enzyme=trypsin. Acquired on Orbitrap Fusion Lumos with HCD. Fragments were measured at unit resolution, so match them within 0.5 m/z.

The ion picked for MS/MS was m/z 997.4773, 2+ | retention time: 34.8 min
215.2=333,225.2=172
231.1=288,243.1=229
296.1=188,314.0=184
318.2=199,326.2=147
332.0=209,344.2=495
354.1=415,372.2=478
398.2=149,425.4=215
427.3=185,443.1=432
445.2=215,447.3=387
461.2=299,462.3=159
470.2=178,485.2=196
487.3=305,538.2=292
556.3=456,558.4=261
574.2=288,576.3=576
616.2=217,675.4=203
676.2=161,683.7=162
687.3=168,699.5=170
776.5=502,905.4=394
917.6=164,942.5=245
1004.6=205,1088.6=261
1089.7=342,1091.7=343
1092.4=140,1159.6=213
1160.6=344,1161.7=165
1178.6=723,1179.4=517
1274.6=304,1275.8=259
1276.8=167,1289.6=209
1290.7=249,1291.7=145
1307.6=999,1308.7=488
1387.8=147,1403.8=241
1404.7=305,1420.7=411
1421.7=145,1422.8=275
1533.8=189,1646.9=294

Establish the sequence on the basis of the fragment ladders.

Charge 2+ and m/z 997.4773 put the neutral mass of the precursor at 1992.940 Da.

The y series goes from the C-terminus, and its starting value is water plus a proton (19.018):
y? 318.2: +299.2 = a gap that could be L/I + W
y? 447.3: +129.1 = E
y? 576.3: +129.0 = E
y? 675.4: +99.1 = V
y? 776.5: +101.1 = T
y? 905.4: +128.9 = E
y? 1004.6: +99.2 = V
y? 1091.7: +87.1 = S
y? 1178.6: +86.9 = S
y? 1307.6: +129.0 = E
y? 1420.7: +113.1 = L/I
y? 1533.8: +113.1 = L/I
Taking the last y ion from MH+ leaves 460.1 = a gap that this step does not resolve

The b ladder begins at 1.007 (a proton) and is read from the N-terminus:
b2 231.1: +230.1 = a gap that could be D + D, or E + T, or M + V
b4 461.2: +230.1 = a gap that could be D + D, or E + T, or M + V
b5 574.2: +113.0 = L/I
b6 687.3: +113.1 = L/I
b? 1089.7: +402.4 = a gap that this step does not resolve

Together the steps give [230.1][230.1]LLESSVETVEE[299.2], with each open stretch written as its mass. Any L could be I.

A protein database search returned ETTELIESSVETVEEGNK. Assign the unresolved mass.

230.1 Da is ET, whose residues add up to 230.090.
230.1 Da is TE, whose residues add up to 230.090.
299.2 Da is GNK, whose residues add up to 299.159.
Whole peptide: calculated 1992.938 Da, measured 1992.940.

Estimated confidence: 0.99
Fragment annotation: {"b2": 231.1, "b3-18": 314.0, "y3": 318.2, "b4-18": 443.1, "y4": 447.3, "b4": 461.2, "b5-18": 556.3, "y5-18": 558.4, "b5": 574.2, "y5": 576.3, "y6": 675.4, "b6": 687.3, "y7": 776.5, "y8": 905.4, "y9": 1004.6, "b10": 1089.7, "y10": 1091.7, "y11": 1178.6, "y12-18": 1289.6, "y12-17": 1290.7, "y12-17 M+1": 1291.7, "y12": 1307.6, "y12 M+1": 1308.7, "y13": 1420.7, "y13 M+1": 1421.7, "y14": 1533.8}